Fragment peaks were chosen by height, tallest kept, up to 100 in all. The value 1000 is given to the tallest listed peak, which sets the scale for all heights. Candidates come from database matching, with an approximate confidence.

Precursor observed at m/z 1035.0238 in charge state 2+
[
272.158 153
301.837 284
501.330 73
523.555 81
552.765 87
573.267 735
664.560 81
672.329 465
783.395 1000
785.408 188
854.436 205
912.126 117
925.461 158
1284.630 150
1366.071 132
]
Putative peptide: [Gln->pyro-Glu]-QISNFVIDMIAAPPTTDPR [highly likely, 90%]
Mods: cyclisation to pyroglutamate on the N-terminus | Molecular formula: C92H145N23O29S | Theoretical neutral mass: 2068.0299 Da | Matched intensity: 74% | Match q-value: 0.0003 | Stretches of unproven order: Q1-F5, D8-I10, P13-R19
Peak assignments:
| m/z | ion |
|---|---|
| 783.395 | y7 |
| 854.436 | y8 |
| 925.461 | y9 |
| 1284.630 | y12 |
| 573.267 | b5 |
| 672.329 | b6 |
| 785.408 | b7 |

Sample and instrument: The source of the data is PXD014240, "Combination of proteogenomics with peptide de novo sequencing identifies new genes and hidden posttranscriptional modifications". The biological material was derived from Sordaria macrospora. Recorded for this sample: strain: R19027 (wild type); genotype: wild type; genome: PRJNA391581; material: mycelium; time: 7 days; medium: BMM liquid medium; method: trypsin digestion, pH 8. The protease here was trypsin.